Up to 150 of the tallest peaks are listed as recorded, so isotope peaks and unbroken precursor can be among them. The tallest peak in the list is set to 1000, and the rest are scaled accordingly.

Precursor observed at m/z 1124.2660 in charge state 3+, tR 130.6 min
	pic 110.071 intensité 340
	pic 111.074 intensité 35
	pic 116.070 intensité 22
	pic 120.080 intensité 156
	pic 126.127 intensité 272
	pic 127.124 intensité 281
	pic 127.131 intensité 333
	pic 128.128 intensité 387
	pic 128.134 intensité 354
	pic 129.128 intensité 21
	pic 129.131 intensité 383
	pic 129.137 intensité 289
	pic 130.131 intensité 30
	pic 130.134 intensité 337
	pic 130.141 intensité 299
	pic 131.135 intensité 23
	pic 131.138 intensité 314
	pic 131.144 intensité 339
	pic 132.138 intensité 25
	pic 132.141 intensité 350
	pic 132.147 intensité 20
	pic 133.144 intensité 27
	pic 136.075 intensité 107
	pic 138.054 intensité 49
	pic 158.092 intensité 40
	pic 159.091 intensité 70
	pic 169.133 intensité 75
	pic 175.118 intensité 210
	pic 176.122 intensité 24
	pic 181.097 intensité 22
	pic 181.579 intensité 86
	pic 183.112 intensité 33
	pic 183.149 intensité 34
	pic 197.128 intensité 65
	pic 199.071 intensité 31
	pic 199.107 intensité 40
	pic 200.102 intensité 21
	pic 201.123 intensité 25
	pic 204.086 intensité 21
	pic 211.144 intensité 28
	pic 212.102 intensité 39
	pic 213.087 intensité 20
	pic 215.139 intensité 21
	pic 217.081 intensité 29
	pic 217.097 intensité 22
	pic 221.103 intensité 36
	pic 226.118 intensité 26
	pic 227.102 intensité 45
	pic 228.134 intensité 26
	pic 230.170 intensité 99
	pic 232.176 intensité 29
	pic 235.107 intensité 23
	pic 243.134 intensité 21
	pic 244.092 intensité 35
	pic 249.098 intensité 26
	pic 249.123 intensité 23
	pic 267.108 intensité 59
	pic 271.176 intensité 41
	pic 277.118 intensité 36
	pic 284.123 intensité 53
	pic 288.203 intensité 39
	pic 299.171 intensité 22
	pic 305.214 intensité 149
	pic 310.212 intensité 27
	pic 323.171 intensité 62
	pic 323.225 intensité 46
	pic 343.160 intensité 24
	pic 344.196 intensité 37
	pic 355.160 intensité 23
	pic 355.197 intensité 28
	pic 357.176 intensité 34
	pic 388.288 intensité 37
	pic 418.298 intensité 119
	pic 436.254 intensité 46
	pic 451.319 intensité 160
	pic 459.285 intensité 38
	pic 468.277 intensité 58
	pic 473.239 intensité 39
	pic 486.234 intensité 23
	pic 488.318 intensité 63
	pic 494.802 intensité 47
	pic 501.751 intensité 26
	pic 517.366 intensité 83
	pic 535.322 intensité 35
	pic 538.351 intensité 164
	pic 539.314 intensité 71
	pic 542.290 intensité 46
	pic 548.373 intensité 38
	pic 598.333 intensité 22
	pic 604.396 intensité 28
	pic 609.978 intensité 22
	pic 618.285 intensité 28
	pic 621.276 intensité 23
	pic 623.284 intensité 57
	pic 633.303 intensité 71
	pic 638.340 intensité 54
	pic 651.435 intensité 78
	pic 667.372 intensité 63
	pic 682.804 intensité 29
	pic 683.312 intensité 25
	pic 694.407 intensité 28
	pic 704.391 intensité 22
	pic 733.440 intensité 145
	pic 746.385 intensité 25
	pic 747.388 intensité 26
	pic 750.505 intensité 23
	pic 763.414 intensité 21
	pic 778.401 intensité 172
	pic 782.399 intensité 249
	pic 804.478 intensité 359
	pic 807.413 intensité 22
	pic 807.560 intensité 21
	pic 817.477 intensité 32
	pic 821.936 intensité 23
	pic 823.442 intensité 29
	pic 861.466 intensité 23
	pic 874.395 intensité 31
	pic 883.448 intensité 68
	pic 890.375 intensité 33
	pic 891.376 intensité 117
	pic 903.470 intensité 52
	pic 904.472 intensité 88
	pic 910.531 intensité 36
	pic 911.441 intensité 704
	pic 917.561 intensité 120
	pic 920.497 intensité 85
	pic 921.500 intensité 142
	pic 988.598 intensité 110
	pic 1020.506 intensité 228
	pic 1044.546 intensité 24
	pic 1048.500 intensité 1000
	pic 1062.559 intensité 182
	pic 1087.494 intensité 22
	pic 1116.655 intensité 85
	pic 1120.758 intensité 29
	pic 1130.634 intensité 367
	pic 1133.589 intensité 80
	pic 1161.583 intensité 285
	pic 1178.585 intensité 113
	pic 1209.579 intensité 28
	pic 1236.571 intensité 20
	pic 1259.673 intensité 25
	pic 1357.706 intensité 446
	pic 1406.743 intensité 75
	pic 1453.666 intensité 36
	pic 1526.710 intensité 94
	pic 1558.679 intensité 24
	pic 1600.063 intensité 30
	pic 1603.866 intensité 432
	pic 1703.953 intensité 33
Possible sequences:
1. [TMTpro]-YAQDEHLITFFVPVFEPLPPQYFIR - 99%
Modified residues: a TMTpro tag on the N-terminus | Chemical formula: C159[13C]7H237N33[15N]2O40 | Precursor error: -0.0 ppm | Explained intensity: 67% | Bonds covered: 15 of 24 | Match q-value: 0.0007 | Precursor neutral mass: 3369.776 Da | Stretches of unproven order: I8-V14, P17-L18, P20-Q21, Y22-F23
Ion assignments:
- y1 +R, 175.12
- y2 +I, 288.20
- y4 +YF, 598.33
- y6 +PQ, 823.44
- y7 +P, 920.50
- y9 +PL, 1130.63
- y10 +E, 1259.67
- y11 +F, 1406.74
- b1 +[TMTpro]-Y, 468.28
- b2 +A, 539.31
- b3 +Q, 667.37
- b4 +D, 782.40
- b5 +E, 911.44
- b6 +H, 1048.50
- b7 +L, 1161.58
- y1-NH3, 158.09
- y2-NH3, 271.18
- y7-NH3, 903.47
- b9-H2O, 1357.71
- a5, 883.45
- a6, 1020.51
- a7, 1133.59
- int VP-CO, 169.13
- int PL-CO, 183.15
- int VP, 197.13
- int EP-CO, 199.11
- int AQ, 200.10
- int PL, 211.14
- int IT, 215.14
- int PQ, 226.12
- int EP, 227.10
- int QD, 244.09
- int EH-H2O, 249.10
- int TF, 249.12
- int EH, 267.11
- int FE, 277.12
- int PPQ, 323.17
- int FVP, 344.20
- int LPPQ, 436.25
- int PVFE, 473.24
- int PPQY, 486.23
- int PPQYF, 633.30
- int PPQYFI, 746.39
- imm H, 110.07
- imm F, 120.08
- imm Y, 136.08
- tag ion, 305.21
- tag reporter, 126.13
- tag reporter, 127.12
- tag reporter, 127.13
- tag reporter, 128.13
- tag reporter, 128.13
- tag reporter, 129.13
- tag reporter, 129.13
- tag reporter, 129.14
- tag reporter, 130.13
- tag reporter, 130.13
- tag reporter, 130.14
- tag reporter, 131.14
- tag reporter, 131.14
- tag reporter, 131.14
- tag reporter, 132.14
- tag reporter, 132.14
- tag reporter, 132.15
- tag reporter, 133.14
- imm H isotope, 111.07
- y1 isotope, 176.12

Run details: The specimen is from Mus musculus. Sample details: material: chondrocytes; extract: total protein (unenriched); fraction: 03. The digestion used trypsin. Mass spectrometer used: Orbitrap Fusion Lumos.